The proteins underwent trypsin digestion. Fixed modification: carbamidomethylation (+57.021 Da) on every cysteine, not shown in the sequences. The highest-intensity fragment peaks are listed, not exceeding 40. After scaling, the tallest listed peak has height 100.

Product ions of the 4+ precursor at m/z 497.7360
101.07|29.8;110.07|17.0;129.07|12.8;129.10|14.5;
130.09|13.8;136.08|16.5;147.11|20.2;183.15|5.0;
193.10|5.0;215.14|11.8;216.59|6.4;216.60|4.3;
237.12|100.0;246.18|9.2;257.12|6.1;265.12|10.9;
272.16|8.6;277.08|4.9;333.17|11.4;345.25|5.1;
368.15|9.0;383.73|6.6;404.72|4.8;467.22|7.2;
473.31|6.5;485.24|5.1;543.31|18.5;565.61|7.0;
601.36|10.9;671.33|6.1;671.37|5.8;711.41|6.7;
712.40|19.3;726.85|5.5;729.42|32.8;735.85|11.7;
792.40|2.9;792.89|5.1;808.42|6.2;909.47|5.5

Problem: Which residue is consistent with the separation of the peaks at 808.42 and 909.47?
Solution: The residue matching the gap of 101.05 is threonine (T), residue mass 101.05.

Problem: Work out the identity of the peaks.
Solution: 101.07: a2 | 110.07: immonium H | 129.07: b2 | 129.10: y1-H2O | 130.09: y1-NH3 | 147.11: y1 | 272.16: y5^2 | 333.17: y3 | 404.72: y8^2 | 543.31: y5 | 671.33: y13^2 | 671.37: y7 | 726.85: y14-H2O^2 | 735.85: y14^2 | 792.40: y15^2 | 792.89: y15^2 iso1 | 808.42: y8 | 909.47: y9

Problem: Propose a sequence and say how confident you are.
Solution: GAM[Oxidation]ELEGTHHTHGAPLGEK [firm]

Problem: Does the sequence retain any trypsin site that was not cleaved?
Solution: None present.